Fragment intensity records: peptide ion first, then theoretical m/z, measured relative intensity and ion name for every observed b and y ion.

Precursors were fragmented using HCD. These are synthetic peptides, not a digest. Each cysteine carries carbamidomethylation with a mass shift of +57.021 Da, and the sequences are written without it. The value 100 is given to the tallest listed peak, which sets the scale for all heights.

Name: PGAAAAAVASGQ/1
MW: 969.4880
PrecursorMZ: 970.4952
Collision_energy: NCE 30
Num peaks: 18
147.076 2 y1
155.081 3 b2
204.098 2 y2
226.119 16 b3
291.130 4 y3
297.156 33 b4
362.167 6 y4
368.193 45 b5
439.230 62 b6
461.235 3 y5
510.267 100 b7
532.273 3 y6
603.310 2 y7
609.336 52 b8
674.347 1 y8
680.373 21 b9
767.405 9 b10
824.426 3 b11

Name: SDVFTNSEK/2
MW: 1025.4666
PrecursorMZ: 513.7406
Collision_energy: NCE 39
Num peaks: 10
147.113 28 y1
203.066 98 b2
276.155 18 y2
302.135 13 b3
363.187 61 y3
477.230 43 y4
578.278 98 y5
725.346 100 y6
824.415 26 y7
939.442 3 y8

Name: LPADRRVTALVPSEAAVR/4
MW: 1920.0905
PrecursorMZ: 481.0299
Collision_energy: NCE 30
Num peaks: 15
175.119 8 y1
208.634 2 y4²⁺
274.187 9 y2
345.224 15 y3
365.198 26 y7²⁺
397.208 2 b4
416.262 27 y4
490.785 12 b9²⁺
545.304 16 y5
547.327 72 b10²⁺
596.862 100 b11²⁺
632.336 18 y6
688.904 9 b13²⁺
729.389 11 y7
753.425 10 b14²⁺

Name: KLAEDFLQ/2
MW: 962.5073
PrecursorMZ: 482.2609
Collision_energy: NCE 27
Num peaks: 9
147.076 100 y1
242.186 2 b2
260.160 14 y2
313.223 3 b3
442.266 4 b4
522.256 1 y4
557.293 12 b5
704.361 45 b6
817.445 61 b7

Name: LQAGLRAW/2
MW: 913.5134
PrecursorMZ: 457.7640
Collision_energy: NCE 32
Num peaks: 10
205.097 2 y1
242.150 19 b2
276.134 2 y2
301.674 1 y5²⁺
313.187 2 b3
432.235 5 y3
545.319 3 y4
602.341 26 y5
673.378 100 y6
801.437 10 y7

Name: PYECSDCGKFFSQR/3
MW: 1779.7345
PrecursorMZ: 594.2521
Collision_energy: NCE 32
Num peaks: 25
175.119 17 y1
261.123 30 b2
303.178 9 y2
390.166 12 b3
390.210 33 y3
406.724 4 y6²⁺
435.235 4 y7²⁺
515.250 42 y8²⁺
537.278 59 y4
550.197 7 b4
572.764 8 y9²⁺
616.280 26 y10²⁺
622.739 3 b10²⁺
684.346 100 y5
696.295 83 y11²⁺
760.816 92 y12²⁺
812.441 14 y6
842.348 99 y13²⁺
869.463 31 y7
969.308 3 b8
1029.493 25 y8
1097.403 2 b9
1144.520 16 y9
1231.552 24 y10
1391.583 9 y11

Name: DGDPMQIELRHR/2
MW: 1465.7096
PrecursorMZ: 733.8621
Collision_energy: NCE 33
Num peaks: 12
175.119 12 y1
288.083 1 b3
312.178 3 y2
385.135 1 b4
476.278 1 y7²⁺
581.363 2 y4
590.324 100 y9²⁺
644.234 1 b6
676.349 15 y11²⁺
710.406 1 y5
1155.546 1 b10
1292.605 2 b11

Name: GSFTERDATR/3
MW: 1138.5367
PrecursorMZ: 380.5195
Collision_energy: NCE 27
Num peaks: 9
145.061 10 b2
175.119 8 y1
309.670 7 y5²⁺
347.204 6 y3
374.191 17 y6²⁺
424.715 92 y7²⁺
462.231 3 y4
498.249 100 y8²⁺
541.765 4 y9²⁺

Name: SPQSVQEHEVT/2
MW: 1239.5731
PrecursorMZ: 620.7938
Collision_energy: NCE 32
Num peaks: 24
110.071 8 imm(H)
120.066 12 y1
185.092 36 b2
219.134 8 y2
313.151 17 b3
348.177 3 y3
400.183 15 b4
447.209 30 b8²⁺
485.235 21 y4
499.251 5 b5
511.731 100 b9²⁺
528.751 4 y9²⁺
561.265 18 b10²⁺
577.278 39 y10²⁺
614.278 8 y5
627.310 4 b6
742.337 13 y6
756.352 5 b7
841.405 10 y7
893.411 6 b8
928.437 32 y8
1022.454 8 b9
1056.496 11 y9
1121.522 2 b10

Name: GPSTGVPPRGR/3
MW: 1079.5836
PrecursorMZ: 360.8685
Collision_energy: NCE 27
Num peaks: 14
155.081 19 b2
175.119 3 y1
232.140 1 y2
242.114 3 b3
291.677 31 y5²⁺
341.211 5 y6²⁺
369.722 32 y7²⁺
420.246 33 y8²⁺
425.233 2 b9²⁺
463.762 100 y9²⁺
485.294 2 y4
512.288 2 y10²⁺
582.347 16 y5
738.437 1 y7